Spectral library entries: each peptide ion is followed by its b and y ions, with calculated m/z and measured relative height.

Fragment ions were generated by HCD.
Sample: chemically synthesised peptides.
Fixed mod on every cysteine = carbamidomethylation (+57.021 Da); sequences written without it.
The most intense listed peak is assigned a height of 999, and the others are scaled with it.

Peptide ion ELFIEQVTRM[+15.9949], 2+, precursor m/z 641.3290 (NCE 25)
(166.053,296) [y1]|(243.134,407) [b2]|(322.154,222) [y2]|(390.202,506) [b3]|(423.202,395) [y3]|
(446.731,99) [y7^2]|(503.286,99) [b4]|(520.266,333) [y8^2]|(522.270,321) [y4]|(558.806,49) [b9^2]|
(632.329,321) [b5]|(650.329,518) [y5]|(760.388,49) [b6]|(779.372,999) [y6]|(859.456,74) [b7]|
(892.456,506) [y7]|(1039.524,382) [y8]|(1116.605,111) [b9]

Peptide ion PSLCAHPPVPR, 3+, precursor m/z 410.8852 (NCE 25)
(175.119,10) [y1]|(185.092,100) [b2]|(234.650,60) [y4^2]|(272.172,40) [y2]|(283.176,879) [y5^2]|
(298.176,20) [b3]|(333.655,160) [b6^2]|(351.706,80) [y6^2]|(382.181,20) [b7^2]|(387.224,30) [y7^2]|
(458.207,30) [b4]|(467.240,190) [y8^2]|(468.293,360) [y4]|(480.242,20) [b9^2]|(523.782,360) [y9^2]|
(529.244,60) [b5]|(565.346,789) [y5]|(567.298,999) [y10^2]|(666.303,250) [b6]|(702.405,60) [y6]|
(773.442,50) [y7]|(933.472,30) [y8]

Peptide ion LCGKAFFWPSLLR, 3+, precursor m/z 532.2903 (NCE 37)
(175.119,150) [y1]|(274.122,70) [b2]|(288.203,30) [y2]|(293.190,140) [y5^2]|(331.143,10) [b3]|
(401.287,70) [y3]|(459.238,10) [b4]|(488.319,280) [y4]|(530.276,30) [b5]|(585.372,999) [y5]|
(677.344,40) [b6]|(771.451,90) [y6]|(824.412,60) [b7]|(918.520,50) [y7]|(1065.588,40) [y8]|
(1136.625,40) [y9]

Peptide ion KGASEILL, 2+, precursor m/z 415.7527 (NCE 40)
(132.102,999) [y1]|(186.124,30) [b2]|(245.186,240) [y2]|(257.161,230) [b3]|(344.193,100) [b4]|
(473.235,979) [b5]|(586.320,699) [b6]|(699.404,60) [b7]

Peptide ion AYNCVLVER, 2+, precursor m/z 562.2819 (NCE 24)
(175.119,90) [y1]|(235.108,330) [b2]|(304.162,190) [y2]|(349.151,120) [b3]|(388.210,30) [y6^2]|
(403.230,300) [y3]|(445.232,390) [y7^2]|(509.181,100) [b4]|(516.314,629) [y4]|(526.763,150) [y8^2]|
(608.250,60) [b5]|(615.382,410) [y5]|(721.334,50) [b6]|(775.413,490) [y6]|(820.402,30) [b7]|
(889.456,999) [y7]|(1052.519,10) [y8]

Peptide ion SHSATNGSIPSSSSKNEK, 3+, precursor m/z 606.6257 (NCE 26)
(225.098,170) [b2]|(312.130,20) [b3]|(371.659,70) [b8^2]|(383.167,10) [b4]|(390.198,20) [y3]|
(482.241,999) [y9^2]|(538.783,50) [y10^2]|(598.258,10) [b6]|(605.325,10) [y5]|(610.810,10) [y12^2]|
(655.279,40) [b7]|(667.831,10) [y13^2]|(692.357,20) [y6]|(718.355,30) [y14^2]|(742.311,270) [b8]|
(753.873,60) [y15^2]|(779.389,40) [y7]|(797.389,320) [y16^2]|(836.382,10) [b17^2]|(855.396,210) [b9]|
(866.421,70) [y8]|(963.474,619) [y9]